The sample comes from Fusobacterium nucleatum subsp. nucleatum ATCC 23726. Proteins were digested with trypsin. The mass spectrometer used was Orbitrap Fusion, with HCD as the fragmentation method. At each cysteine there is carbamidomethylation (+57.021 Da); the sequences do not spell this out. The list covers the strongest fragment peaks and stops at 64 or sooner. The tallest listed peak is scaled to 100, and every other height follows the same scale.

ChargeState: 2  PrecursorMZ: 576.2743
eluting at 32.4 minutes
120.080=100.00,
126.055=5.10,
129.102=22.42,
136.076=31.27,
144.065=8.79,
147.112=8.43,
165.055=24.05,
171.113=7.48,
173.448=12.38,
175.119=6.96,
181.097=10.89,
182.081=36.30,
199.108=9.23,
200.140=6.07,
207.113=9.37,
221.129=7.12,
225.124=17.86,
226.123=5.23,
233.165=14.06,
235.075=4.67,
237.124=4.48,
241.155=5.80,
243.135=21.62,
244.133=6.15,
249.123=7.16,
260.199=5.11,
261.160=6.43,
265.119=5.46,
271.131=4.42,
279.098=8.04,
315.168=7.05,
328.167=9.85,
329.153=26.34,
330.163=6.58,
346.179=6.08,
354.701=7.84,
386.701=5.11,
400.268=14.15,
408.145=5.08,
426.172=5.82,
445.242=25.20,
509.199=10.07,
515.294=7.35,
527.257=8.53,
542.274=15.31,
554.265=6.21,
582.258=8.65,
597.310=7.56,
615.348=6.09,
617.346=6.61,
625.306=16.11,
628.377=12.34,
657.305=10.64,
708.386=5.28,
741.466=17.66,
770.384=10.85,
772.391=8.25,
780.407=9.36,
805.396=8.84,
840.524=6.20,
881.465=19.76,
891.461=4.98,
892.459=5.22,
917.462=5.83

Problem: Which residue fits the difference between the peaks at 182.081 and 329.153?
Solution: A gap of 147.072 fits phenylalanine (F), residue mass 147.068.

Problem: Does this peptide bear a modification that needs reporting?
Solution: None.

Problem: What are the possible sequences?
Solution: AKDYFPTFY (prob. 98%)

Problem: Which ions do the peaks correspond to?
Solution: imm F = 120.080; imm Y = 136.076; y1 = 182.081; b2 = 200.140; b3 = 315.168; internal-FPT-H2O = 328.167; y2 = 329.153; internal-FPT = 346.179; internal-DYF = 426.172; y4 = 527.257; internal-KDYF = 554.265; a5 = 597.310; b5 = 625.306; b7-H2O = 805.396

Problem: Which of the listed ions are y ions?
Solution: y1, y2 and y4.